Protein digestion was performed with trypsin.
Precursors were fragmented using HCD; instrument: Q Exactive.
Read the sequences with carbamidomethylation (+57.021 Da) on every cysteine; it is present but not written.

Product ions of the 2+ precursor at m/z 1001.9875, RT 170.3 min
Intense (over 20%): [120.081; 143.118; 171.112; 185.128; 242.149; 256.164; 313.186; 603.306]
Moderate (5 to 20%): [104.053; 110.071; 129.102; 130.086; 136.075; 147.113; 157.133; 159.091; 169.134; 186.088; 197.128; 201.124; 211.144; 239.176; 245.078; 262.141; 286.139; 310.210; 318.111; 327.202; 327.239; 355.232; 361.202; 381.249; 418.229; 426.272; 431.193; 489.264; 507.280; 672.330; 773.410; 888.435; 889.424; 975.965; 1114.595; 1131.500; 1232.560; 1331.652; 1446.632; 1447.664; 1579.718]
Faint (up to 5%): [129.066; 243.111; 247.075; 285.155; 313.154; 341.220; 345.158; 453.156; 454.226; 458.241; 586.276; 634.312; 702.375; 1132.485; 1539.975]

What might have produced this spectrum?
AVAIAMDVTNEDAVNAGVDK
Probability: 99%

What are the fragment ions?
M immonium: 104.053
AG internal: 129.066
y1-18: 129.102
y1-17: 130.086
a2: 143.118
y1: 147.113
AI-28 internal: 157.133
b2: 171.112
AI internal: 185.128
NA internal: 186.088
VT internal: 201.124
b3: 242.149
MD internal: 247.075
AIA internal: 256.164
y2: 262.141
AVN internal: 285.155
DAV internal: 286.139
AMD internal: 318.111
a4: 327.239
b4: 355.232
y3: 361.202
y4: 418.229
b5: 426.272
IAMD internal: 431.193
y5: 489.264
y6-17: 586.276
y6: 603.306
b7: 672.330
y7: 702.375
y8: 773.410
y9: 888.435
y12: 1232.560
y13: 1331.652

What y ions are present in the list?
y1, y2, y3, y4, y5, y6, y7, y8, y9, y12 and y13.